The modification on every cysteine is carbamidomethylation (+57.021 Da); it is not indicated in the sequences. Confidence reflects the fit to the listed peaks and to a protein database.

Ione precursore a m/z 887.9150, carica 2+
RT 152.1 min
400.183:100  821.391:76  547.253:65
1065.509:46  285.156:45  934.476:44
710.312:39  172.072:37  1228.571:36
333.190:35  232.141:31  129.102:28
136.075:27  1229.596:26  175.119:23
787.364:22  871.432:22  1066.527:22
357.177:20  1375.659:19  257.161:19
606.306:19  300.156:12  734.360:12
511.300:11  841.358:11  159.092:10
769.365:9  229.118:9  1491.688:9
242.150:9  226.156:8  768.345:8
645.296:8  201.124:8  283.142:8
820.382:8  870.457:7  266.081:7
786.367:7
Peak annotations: imm. Y at 136.075; b2 at 172.072; y1 at 175.119; LS internal at 201.124; LD internal at 229.118; y2 at 232.141; a3 at 257.161; b3 at 285.156; ALD internal at 300.156; y3 at 333.190; b4 at 400.183; b5 at 547.253; y5 at 606.306; b6 at 710.312; y6 at 734.360; y7 at 821.391; b7 at 841.358; y8 at 934.476; y9 at 1065.509; y10 at 1228.571; y11 at 1375.659
Peptide: [Carbamyl]-GALDFYMLSQCITGR
Match probability: 0.90
PTMs: carbamylation on the N-terminus
Formula: C76H119N21O24S2
Calculated mass: 1773.8178 Da
Error: -1.3 ppm
Explained intensity: 74%
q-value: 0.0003

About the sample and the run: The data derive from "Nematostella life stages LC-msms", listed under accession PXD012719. The biological source of the sample is Nematostella vectensis. Proteins were cut into peptides with trypsin. The fragmentation method was HCD, and the measurements were made on Q Exactive.